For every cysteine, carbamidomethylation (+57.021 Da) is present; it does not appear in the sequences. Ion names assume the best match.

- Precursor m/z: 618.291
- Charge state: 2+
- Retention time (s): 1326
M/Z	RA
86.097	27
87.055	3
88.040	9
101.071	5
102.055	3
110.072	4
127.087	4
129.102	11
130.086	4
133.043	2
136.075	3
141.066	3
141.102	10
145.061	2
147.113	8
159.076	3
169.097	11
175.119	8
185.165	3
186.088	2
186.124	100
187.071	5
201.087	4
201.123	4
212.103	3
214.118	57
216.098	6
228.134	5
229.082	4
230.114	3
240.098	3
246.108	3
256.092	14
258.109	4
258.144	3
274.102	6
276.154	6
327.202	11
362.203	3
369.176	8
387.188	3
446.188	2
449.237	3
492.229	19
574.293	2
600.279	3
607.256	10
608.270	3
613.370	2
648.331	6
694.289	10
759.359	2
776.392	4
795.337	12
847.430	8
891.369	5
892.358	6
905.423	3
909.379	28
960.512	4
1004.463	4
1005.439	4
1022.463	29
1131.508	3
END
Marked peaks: y1 +K = 147.11, y2 +E = 276.15, y4 +SE = 492.23, y5 +N(deam) = 607.26, y6 +S = 694.29, y7 +T = 795.34, y8 +N = 909.38, y9 +I = 1022.46, b2 +NV = 214.12, b3 +I = 327.20, y1-H2O = 129.10, y1-NH3 = 130.09, y2-H2O = 258.14, y3-H2O = 387.19, y8-H2O = 891.37, y8-NH3 = 892.36, y8-H2O^2+ = 446.19, y9-NH3 = 1005.44, a1 = 87.06, a2 = 186.12, int NT = 216.10, int IN = 228.13, Imm-L/I = 86.10, Imm-E = 102.06
Ranked matches:
1. NVINTSN(deam)SEEK: confident
Calculated mass: 1234.5677 Da
Share of listed intensity explained: 67%
Bonds covered: 8 of 10
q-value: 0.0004
Taxon: Giardia intestinalis
Measured neutral mass: 1234.567 Da
Order not shown by the fragments: N1-V2, S8-E9

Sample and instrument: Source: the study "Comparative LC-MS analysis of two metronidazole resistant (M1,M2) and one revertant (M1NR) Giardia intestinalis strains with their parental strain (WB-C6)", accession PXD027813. The analysed material came from Giardia lamblia ATCC 50803. Cleavage enzyme: trypsin. Tandem mass spectra were obtained on Q Exactive Plus by means of HCD fragmentation.